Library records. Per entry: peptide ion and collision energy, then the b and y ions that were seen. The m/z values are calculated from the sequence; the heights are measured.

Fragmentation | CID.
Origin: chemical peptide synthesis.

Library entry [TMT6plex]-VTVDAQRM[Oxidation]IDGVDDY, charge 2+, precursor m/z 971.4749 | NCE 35
- 329.239	8 b1
- 430.286	4 b2
- 500.293	4 b7^2
- 529.355	8 b3
- 644.382	72 b4
- 687.866	84 b10^2
- 715.419	4 b5
- 716.377	4 b11^2
- 765.911	16 b12^2
- 823.424	68 b13^2
- 843.477	8 b6
- 880.938	100 b14^2
- 999.578	4 b7
- 1298.568	20 y11
- 1374.725	4 b10
- 1613.711	4 y14

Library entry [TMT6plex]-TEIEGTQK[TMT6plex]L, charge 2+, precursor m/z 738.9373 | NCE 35
- 331.218	11 b1
- 388.247	1 y5^2
- 460.260	56 b2
- 489.360	17 y2
- 573.345	29 b3
- 617.418	12 y3
- 673.390	100 b8^2
- 702.387	62 b4
- 718.466	11 y4
- 759.409	9 b5
- 775.488	69 y5
- 860.456	10 b6
- 904.530	45 y6
- 988.515	15 b7
- 1017.614	43 y7
- 1146.657	20 y8

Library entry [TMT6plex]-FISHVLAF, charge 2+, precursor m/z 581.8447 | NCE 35
- 237.123	1 y2
- 350.207	2 y3
- 357.710	26 b4^2
- 393.729	3 y7^2
- 407.245	58 b5^2
- 463.787	67 b6^2
- 490.323	3 b2
- 499.305	100 b7^2
- 714.414	10 b4
- 813.482	10 b5

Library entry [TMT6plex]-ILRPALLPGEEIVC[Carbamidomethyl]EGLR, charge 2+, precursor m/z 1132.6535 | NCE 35
- 343.254	10 b1
- 345.224	14 y3
- 456.338	15 b2
- 474.267	4 y4
- 612.439	21 b3
- 629.808	1 y11^2
- 634.298	4 y5
- 645.411	9 b10^2
- 709.932	37 b11^2
- 733.366	5 y6
- 766.474	21 b12^2
- 780.529	5 b5
- 816.008	18 b13^2
- 846.450	35 y7
- 893.613	16 b6
- 896.024	11 b14^2
- 904.988	10 y16^2
- 960.545	17 b15^2
- 961.530	10 y17^2
- 975.493	39 y8
- 989.056	19 b16^2
- 1006.697	43 b7
- 1045.598	23 b17^2
- 1103.750	5 b8
- 1104.535	5 y9
- 1160.772	5 b9
- 1161.557	8 y10
- 1258.610	67 y11
- 1289.814	33 b10
- 1371.694	15 y12
- 1418.857	37 b11
- 1484.778	9 y13
- 1531.941	10 b12
- 1555.815	4 y14
- 1631.009	15 b13
- 1652.868	100 y15
- 1791.040	2 b14
- 1920.083	25 b15
- 1922.053	2 y17
- 1977.104	2 b16

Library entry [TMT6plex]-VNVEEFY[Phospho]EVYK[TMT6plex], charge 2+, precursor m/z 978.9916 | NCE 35
- 329.239	8 b1
- 376.276	21 y1
- 443.282	10 b2
- 539.339	13 y2
- 542.350	8 b3
- 579.278	1 y6^2
- 638.407	10 y3
- 643.799	4 y7^2
- 671.393	23 b4
- 708.320	2 y8^2
- 767.450	4 y4
- 800.435	13 b5
- 814.876	3 y10^2
- 947.504	100 b6
- 1010.480	5 y5
- 1157.548	9 y6
- 1190.533	3 b7
- 1286.591	1 y7
- 1319.576	7 b8
- 1415.633	2 y8
- 1418.644	7 b9
- 1514.702	4 y9
- 1581.708	6 b10
- 1628.745	5 y10

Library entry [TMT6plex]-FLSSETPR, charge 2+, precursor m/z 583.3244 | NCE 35
- 175.119	10 y1
- 272.172	11 y2
- 295.151	6 y5^2
- 338.667	2 y6^2
- 373.219	74 y3
- 377.239	36 b1
- 490.323	26 b2
- 502.262	4 y4
- 577.355	30 b3
- 589.294	5 y5
- 664.387	11 b4
- 676.326	27 y6
- 789.410	39 y7
- 793.429	100 b5
- 894.477	52 b6
- 991.530	10 b7

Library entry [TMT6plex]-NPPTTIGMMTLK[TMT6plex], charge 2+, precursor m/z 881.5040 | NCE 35
- 344.213	21 b1
- 376.276	9 y1
- 441.266	2 b2
- 489.360	6 y2
- 590.407	7 y3
- 639.366	3 b4
- 661.375	3 y10^2
- 709.901	100 y11^2
- 721.448	8 y4
- 740.414	5 b5
- 852.488	13 y5
- 853.498	13 b6
- 909.510	24 y6
- 910.520	10 b7
- 1022.594	6 y7
- 1041.560	4 b8
- 1123.642	5 y8
- 1172.600	4 b9
- 1224.689	3 y9
- 1273.648	3 b10
- 1321.742	8 y10
- 1386.732	4 b11
- 1418.795	49 y11

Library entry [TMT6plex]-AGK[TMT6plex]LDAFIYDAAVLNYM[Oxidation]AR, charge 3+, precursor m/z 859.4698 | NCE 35
- 472.302	100 b5^2
- 507.821	3 b6^2
- 556.255	3 y4
- 581.355	40 b7^2
- 637.897	50 b8^2
- 670.298	13 y5
- 719.429	30 b9^2
- 776.942	40 b10^2
- 783.382	23 y6
- 812.461	37 b11^2
- 828.571	7 b4
- 847.980	33 b12^2
- 882.450	13 y7
- 897.514	43 b13^2
- 953.487	17 y8
- 1011.077	10 b15^2
- 1024.524	17 y9
- 1092.609	3 b16^2
- 1139.551	10 y10
- 1201.645	3 b18^2
- 1302.615	10 y11
- 1633.804	10 y14

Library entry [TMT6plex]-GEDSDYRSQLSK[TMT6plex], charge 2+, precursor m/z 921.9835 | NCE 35
- 376.276	3 y1
- 416.234	6 b2
- 463.308	8 y2
- 474.295	2 y6^2
- 531.261	41 b3
- 555.827	65 y7^2
- 576.392	5 y3
- 613.341	1 y8^2
- 618.293	2 b4
- 656.857	30 y9^2
- 690.833	1 b10^2
- 704.450	3 y4
- 714.370	14 y10^2
- 733.320	89 b5
- 734.349	14 b11^2
- 791.482	12 y5
- 896.383	4 b6
- 947.584	2 y6
- 1052.485	7 b7
- 1110.647	100 y7
- 1139.517	2 b8
- 1225.674	3 y8
- 1267.575	3 b9
- 1312.706	33 y9
- 1380.659	3 b10
- 1427.733	5 y10
- 1467.691	4 b11

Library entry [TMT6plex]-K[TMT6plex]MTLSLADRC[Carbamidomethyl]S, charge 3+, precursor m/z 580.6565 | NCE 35
- 266.081	2 y2
- 294.218	8 b1^2
- 359.738	9 b2^2
- 404.685	1 y7^2
- 410.262	24 b3^2
- 422.182	31 y3
- 466.804	13 b4^2
- 510.320	34 b5^2
- 511.750	4 y9^2
- 537.209	9 y4
- 566.862	27 b6^2
- 587.428	2 b1
- 602.380	24 b7^2
- 608.246	11 y5
- 659.894	100 b8^2
- 718.469	2 b2
- 721.330	10 y6
- 737.944	3 b9^2
- 808.362	18 y7
- 819.516	2 b3
- 921.446	10 y8
- 932.600	2 b4
- 1022.494	5 y9
- 1153.534	4 y10

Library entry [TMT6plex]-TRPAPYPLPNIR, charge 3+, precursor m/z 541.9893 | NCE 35
- 175.119	9 y1
- 244.163	6 b2^2
- 250.153	2 y4^2
- 288.203	6 y2
- 328.208	8 b4^2
- 355.221	3 y6^2
- 376.734	16 b5^2
- 458.266	43 b6^2
- 485.279	14 y8^2
- 487.319	8 b2
- 499.299	40 y4
- 506.793	35 b7^2
- 520.798	32 y9^2
- 563.335	74 b8^2
- 584.372	2 b3
- 612.383	7 y5
- 647.375	1 y11^2
- 655.409	4 b4
- 668.882	100 b10^2
- 709.436	65 y6
- 725.424	41 b11^2
- 752.462	1 b5
- 872.499	3 y7
- 915.525	5 b6
- 969.552	13 y8
- 1125.662	3 b8
- 1137.641	5 y10